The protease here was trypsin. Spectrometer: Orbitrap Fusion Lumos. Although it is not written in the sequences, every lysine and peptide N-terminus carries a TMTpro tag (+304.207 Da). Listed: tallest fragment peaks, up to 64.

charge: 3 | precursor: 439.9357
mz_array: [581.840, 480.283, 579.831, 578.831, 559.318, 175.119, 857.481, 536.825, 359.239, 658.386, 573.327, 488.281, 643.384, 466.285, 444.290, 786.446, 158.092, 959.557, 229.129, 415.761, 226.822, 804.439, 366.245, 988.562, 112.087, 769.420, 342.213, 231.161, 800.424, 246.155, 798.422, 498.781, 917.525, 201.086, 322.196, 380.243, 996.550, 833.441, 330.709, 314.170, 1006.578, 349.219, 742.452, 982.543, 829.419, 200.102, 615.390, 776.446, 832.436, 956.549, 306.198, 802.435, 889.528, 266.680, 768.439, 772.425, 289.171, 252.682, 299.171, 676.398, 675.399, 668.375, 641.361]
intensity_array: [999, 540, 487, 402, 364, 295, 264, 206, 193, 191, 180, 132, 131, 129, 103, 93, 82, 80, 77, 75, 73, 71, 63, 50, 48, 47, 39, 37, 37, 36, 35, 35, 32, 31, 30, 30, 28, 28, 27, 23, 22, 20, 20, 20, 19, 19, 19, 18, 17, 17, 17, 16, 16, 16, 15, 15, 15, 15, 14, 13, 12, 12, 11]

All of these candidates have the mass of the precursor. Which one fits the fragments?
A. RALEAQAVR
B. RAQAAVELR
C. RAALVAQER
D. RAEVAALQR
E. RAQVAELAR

The answer is E. Matches among the b and y ions: 5 for A, 7 for B, 5 for C, 5 for D and 16 for E.

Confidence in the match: confident
Matched peaks:
480.283,b6 2+
559.318,y5
175.119,y1
857.481,y8
536.825,b7 2+
359.239,y3
658.386,y6
488.281,y4
643.384,b3-NH3
786.446,y7
158.092,y1-NH3
959.557,b6
229.129,y2-NH3
415.761,b5 2+
112.087,imm(R-NH3)
769.420,y7-NH3
342.213,y3-NH3
231.161,b1 2+
246.155,y2
201.086,internal AE
322.196,b3-NH3 2+
380.243,b4 2+
330.709,b3 2+
314.170,internal AEL
742.452,b4-NH3
200.102,internal AQ
266.680,b2 2+
768.439,y7-H2O
299.171,internal AQV
641.361,y6-NH3